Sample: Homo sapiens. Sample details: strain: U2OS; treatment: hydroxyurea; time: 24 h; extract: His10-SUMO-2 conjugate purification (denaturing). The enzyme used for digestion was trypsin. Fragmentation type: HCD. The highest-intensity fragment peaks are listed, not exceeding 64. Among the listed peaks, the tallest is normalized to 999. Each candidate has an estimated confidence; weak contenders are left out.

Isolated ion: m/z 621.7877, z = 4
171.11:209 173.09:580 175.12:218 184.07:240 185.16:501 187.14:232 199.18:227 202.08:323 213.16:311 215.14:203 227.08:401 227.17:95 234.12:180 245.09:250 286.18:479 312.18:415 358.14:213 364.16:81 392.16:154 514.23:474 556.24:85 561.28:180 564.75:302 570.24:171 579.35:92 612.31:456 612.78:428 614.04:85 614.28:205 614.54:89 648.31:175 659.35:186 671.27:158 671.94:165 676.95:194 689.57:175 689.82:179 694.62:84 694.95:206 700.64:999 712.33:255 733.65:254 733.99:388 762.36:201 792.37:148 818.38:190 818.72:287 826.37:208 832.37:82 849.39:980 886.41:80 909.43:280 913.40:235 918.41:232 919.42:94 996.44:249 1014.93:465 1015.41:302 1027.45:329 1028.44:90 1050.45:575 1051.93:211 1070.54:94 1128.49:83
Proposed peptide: TALVAGDNC[Carbamidomethyl]NLSDRFHEHENGK (confidence 0.60); else something else (confidence 0.40)
Observed mass: 2483.122 Da
Fragment assignments:
171.11 209 ?
173.09 580 b2
175.12 218 ?
184.07 240 ?
185.16 501 ?
187.14 232 ?
199.18 227 ?
202.08 323 ?
213.16 311 ?
215.14 203 ?
227.08 401 ?
227.17 95 ?
234.12 180 ?
245.09 250 ?
286.18 479 b3
312.18 415 ?
358.14 213 AGDN internal
364.16 81 ?
392.16 154 ?
514.23 474 ?
556.24 85 ?
561.28 180 ?
564.75 302 ?
570.24 171 ?
579.35 92 ?
612.31 456 ?
612.78 428 ?
614.04 85 ?
614.28 205 ?
614.54 89 ?
648.31 175 ?
659.35 186 ?
671.27 158 ?
671.94 165 ?
676.95 194 y17^3+
689.57 175 ?
689.82 179 ?
694.62 84 ?
694.95 206 ?
700.64 999 y18^3+
712.33 255 ?
733.65 254 y19^3+
733.99 388 ?
762.36 201 ?
792.37 148 ?
818.38 190 ?
818.72 287 ?
826.37 208 ?
832.37 82 y7-H2O
849.39 980 ?
886.41 80 b16^2+
909.43 280 ?
913.40 235 ?
918.41 232 ?
919.42 94 ?
996.44 249 ?
1014.93 465 y17^2+
1015.41 302 ?
1027.45 329 ?
1028.44 90 ?
1050.45 575 y18^2+
1051.93 211 ?
1070.54 94 ?
1128.49 83 ?